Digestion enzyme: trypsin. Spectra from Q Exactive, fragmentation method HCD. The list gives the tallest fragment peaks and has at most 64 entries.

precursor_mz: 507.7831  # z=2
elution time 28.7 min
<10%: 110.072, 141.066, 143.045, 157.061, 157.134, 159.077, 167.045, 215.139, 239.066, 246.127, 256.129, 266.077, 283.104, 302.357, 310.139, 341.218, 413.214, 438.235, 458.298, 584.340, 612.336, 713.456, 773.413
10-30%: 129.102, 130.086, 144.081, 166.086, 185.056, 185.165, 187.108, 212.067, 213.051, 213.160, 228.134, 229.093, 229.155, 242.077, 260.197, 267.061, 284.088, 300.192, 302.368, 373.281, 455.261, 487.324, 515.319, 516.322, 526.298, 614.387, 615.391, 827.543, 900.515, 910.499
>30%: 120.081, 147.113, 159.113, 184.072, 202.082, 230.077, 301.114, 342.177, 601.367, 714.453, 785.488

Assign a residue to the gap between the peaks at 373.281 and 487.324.
Observed 114.043, residue mass 114.043, matched to asparagine (N).

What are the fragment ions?
230.08 = b2, 714.45 = y6, 785.49 = y7, 601.37 = y5, 301.11 = b3, 147.11 = y1, 202.08 = a2, 342.18 = LNN internal, 130.09 = y1-NH3, 260.20 = y2, 900.52 = y8, 284.09 = b3-NH3, 455.26 = LNNL internal, 129.10 = y1-H2O, 213.05 = b2-NH3, 229.09 = NN internal, 487.32 = y4, 228.13 = LN internal, 212.07 = b2-H2O, 373.28 = y3, 413.21 = ALNN internal, 584.34 = y5-NH3, 341.22 = NLI internal, 283.10 = b3-H2O

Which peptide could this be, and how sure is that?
{"NDALNNLIK": "99%"}

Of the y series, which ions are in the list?
y1, y2, y3, y4, y5, y6, y7 and y8.

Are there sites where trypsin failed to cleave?
Zero missed sites.

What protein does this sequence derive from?
ATP synthase subunit delta (atpH, Q5ZR98), residues 73 to 81.